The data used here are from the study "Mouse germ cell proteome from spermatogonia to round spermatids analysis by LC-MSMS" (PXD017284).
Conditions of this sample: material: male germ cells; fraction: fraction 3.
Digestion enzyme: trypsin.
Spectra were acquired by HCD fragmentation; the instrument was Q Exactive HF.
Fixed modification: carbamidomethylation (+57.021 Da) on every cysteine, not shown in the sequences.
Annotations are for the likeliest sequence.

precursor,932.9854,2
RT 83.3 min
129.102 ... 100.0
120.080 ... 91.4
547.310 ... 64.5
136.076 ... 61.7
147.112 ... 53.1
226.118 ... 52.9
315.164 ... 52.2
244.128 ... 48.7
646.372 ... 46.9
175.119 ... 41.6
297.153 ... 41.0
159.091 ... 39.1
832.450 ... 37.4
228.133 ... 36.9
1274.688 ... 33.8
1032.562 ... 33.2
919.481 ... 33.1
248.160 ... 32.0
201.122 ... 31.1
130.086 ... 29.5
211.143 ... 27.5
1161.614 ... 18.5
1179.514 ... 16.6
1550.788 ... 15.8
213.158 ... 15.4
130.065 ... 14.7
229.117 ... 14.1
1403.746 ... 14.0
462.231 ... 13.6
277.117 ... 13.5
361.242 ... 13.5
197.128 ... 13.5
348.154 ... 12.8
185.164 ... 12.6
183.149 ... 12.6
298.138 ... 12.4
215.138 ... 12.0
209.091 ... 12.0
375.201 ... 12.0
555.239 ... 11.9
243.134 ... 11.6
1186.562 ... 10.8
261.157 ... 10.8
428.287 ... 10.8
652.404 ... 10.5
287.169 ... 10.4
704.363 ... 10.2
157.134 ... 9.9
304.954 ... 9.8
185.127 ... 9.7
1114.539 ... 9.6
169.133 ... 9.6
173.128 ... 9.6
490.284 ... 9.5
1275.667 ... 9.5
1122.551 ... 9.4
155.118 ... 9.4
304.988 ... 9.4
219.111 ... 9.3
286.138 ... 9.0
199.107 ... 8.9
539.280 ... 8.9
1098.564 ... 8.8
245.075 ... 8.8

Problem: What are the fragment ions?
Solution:
mz,ion
147.112,y1 +K
248.160,y2 +T
361.242,y3 +L
490.284,y4 +E
547.310,y5 +G
646.372,y6 +V
832.450,y7 +W
919.481,y8 +S
1032.562,y9 +L
1161.614,y10 +E
1274.688,y11 +L
1403.746,y12 +E
1550.788,y13 +F
244.128,b2 +DK
315.164,b3 +A
462.231,b4 +F
704.363,b6 +EL
129.102,y1-H2O
130.086,y1-NH3
226.118,b2-H2O
297.153,b3-H2O
298.138,b3-NH3
287.169,a3
173.128,int(LS-CO)
197.128,int(LT-H2O)
201.122,int(LS)
215.138,int(LT)
219.111,int(AF)
243.134,int(EL)
277.117,int(FE)
286.138,int(VGE)
348.154,int(AFE)
120.080,immonium F
159.091,immonium W

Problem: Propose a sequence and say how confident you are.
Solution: DKAFELELSWVGELTK (near certain, 99%)

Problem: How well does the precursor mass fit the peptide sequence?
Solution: Calc. m/z 932.9882, error -3.0 ppm.

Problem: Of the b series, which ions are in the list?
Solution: b2, b3, b4 and b6.